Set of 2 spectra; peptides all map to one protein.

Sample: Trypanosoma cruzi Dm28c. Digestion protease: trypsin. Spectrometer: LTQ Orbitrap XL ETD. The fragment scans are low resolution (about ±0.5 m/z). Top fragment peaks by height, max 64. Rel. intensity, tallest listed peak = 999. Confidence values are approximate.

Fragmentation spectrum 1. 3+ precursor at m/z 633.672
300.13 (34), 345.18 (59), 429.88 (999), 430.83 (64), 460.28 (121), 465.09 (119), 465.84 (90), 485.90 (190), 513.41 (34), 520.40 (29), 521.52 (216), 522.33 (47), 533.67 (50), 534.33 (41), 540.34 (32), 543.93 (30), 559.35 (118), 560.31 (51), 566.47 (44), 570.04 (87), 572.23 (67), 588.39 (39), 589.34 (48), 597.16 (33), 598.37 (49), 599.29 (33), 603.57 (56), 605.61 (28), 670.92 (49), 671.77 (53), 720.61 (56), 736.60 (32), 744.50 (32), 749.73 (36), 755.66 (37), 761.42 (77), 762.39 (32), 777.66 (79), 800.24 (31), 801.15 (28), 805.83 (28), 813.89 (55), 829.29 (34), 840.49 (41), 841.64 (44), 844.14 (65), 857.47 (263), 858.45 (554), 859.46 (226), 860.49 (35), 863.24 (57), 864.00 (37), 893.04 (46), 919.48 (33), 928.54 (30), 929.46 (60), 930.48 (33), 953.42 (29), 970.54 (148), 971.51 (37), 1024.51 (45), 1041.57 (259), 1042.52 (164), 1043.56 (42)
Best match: VISQNSDLLAPMAVDAVR [99%]
Fragment annotation: 300.13 (b3), 345.18 (y3), 429.88 (y8²⁺), 460.28 (y4), 465.09 (y9²⁺), 485.90 (b9²⁺), 521.52 (b10²⁺), 559.35 (y5), 560.31 (y5 M+1), 570.04 (b11²⁺), 761.42 (y7), 762.39 (y7 M+1), 844.14 (y16²⁺), 857.47 (b8), 858.45 (y8), 859.46 (y8 M+1), 929.46 (y9), 930.48 (y9 M+1), 970.54 (b9), 971.51 (b9 M+1), 1041.57 (b10)

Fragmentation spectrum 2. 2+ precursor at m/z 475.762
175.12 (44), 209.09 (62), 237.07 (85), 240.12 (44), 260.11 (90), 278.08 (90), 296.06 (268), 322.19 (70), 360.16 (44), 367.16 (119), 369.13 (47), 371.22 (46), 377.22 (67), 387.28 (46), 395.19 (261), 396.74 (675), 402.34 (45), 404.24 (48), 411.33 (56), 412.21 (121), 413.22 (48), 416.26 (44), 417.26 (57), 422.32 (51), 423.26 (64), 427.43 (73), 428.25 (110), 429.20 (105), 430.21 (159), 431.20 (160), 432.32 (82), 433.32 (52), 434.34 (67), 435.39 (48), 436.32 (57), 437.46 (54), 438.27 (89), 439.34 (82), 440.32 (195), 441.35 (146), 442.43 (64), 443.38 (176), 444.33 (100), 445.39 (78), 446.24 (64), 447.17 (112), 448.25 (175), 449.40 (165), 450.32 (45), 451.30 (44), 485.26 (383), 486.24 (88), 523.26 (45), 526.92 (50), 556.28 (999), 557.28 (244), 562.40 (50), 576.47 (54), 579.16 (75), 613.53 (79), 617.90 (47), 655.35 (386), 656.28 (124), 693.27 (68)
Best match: ASHVAGGPVR [99%]
Fragment annotation: 175.12 (y1), 278.08 (b3-H2O), 296.06 (b3), 367.16 (a4), 371.22 (y3), 377.22 (b4-H2O), 395.19 (b4), 396.74 (y8²⁺), 428.25 (y4), 438.27 (a5), 440.32 (y9²⁺), 448.25 (b5-H2O), 485.26 (y5), 486.24 (y5 M+1), 523.26 (b6), 556.28 (y6), 557.28 (y6 M+1), 655.35 (y7), 656.28 (y7 M+1)

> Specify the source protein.
T-complex protein 1 subunit delta (TCDM_09015, V5AR01).

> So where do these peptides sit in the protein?
VISQNSDLLAPMAVDAVR (162-179), ASHVAGGPVR (219-228).

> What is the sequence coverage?
5%, that is 28 of 537 residues.